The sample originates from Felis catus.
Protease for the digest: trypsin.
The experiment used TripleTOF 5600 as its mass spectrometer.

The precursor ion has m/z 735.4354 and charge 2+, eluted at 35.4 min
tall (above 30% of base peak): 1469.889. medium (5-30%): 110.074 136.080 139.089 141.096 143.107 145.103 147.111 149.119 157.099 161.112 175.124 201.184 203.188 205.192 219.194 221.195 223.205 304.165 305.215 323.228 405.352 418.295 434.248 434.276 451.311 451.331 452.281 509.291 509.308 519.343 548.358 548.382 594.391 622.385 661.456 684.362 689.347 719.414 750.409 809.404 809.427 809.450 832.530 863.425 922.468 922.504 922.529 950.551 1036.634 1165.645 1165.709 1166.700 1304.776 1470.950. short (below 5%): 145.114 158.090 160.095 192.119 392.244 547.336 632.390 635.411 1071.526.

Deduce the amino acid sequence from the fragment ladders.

The precursor sits at m/z 735.4354 with charge 2+, so the neutral mass is 1468.856 Da.

y ladder, read from the C-terminal end, beginning with water plus a proton (19.018):
y1 451.311: +432.293 = K(+304.21)
y2 548.382: +97.071 = P
y3 661.456: +113.074 = L/I
y(n) 1036.634: +375.178 = a gap of unknown composition
Remaining mass between the last y ion and MH+: 433.23 = E with the terminal +304.21

From a start of one proton (1.007), the b ions read from the N-terminal end:
b1 434.248: +433.241 = E with the terminal +304.21
b2 547.336: +113.088 = L/I
b4 809.427: +262.091 = possibly D + F, or M + M
b5 922.529: +113.102 = L/I
Gap between the last b ion and the whole peptide (MH+, less water): 529.32 = a gap of unknown composition

That gives (itraq8)-EL[262.091]LPK(itraq8); these steps do not settle the rest. Mass does not tell L from I, so L stands for either.

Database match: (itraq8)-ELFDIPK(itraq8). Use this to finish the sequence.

262.091: FD, 262.095 by calculation
The peptide's calculated mass is 1468.875 Da.

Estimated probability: 98%
Ion assignments: b1 (434.25) | y1 (451.31) | a2 (519.34) | b2 (547.34) | y2 (548.38) | y3 (661.46) | b4 (809.43) | b5 (922.53) | y6 (1036.63)